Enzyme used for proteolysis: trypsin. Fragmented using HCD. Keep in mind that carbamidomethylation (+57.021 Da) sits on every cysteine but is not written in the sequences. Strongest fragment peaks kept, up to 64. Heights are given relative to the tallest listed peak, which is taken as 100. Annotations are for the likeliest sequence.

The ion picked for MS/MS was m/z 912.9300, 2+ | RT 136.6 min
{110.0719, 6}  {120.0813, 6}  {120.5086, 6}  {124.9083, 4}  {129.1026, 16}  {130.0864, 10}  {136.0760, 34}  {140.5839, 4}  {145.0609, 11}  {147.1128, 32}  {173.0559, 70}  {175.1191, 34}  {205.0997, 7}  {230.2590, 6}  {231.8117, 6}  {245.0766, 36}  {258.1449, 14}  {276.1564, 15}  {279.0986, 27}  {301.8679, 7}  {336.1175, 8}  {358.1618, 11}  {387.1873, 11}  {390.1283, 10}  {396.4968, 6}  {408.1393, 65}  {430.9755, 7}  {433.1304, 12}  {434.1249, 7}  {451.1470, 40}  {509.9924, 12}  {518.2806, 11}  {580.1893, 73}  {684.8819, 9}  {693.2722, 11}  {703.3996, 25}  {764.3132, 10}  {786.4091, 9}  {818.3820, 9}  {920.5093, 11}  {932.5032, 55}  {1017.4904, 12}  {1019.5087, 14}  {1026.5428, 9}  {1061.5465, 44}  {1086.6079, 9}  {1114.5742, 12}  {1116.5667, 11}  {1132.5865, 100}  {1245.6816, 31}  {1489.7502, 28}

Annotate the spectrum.
147.1128	y1
276.1564	y2
518.2806	y4
703.3996	y6
932.5032	y8
1061.5465	y9
1132.5865	y10
1245.6816	y11
1489.7502	y13
173.0559	b1
336.1175	b2
451.1470	b3
580.1893	b4
693.2722	b5
764.3132	b6
129.1026	y1-H2O
130.0864	y1-NH3
258.1449	y2-H2O
387.1873	y3-H2O
1114.5742	y10-H2O
818.3820	y14-NH3++
433.1304	b3-H2O
145.0609	a1
245.0766	internal DE
279.0986	internal YD
358.1618	internal DEL
390.1283	internal YDE-H2O
408.1393	internal YDE
136.0760	Imm-Y

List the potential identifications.
[Carbamyl]-EYDELAETQGKLEEK - 99%

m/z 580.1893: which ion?
m/z 580.1893 is assigned as b4, that is, the first 4 residues (EYDE), charge 1+.

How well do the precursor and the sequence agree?
Expected m/z 912.9285; deviation +1.6 ppm.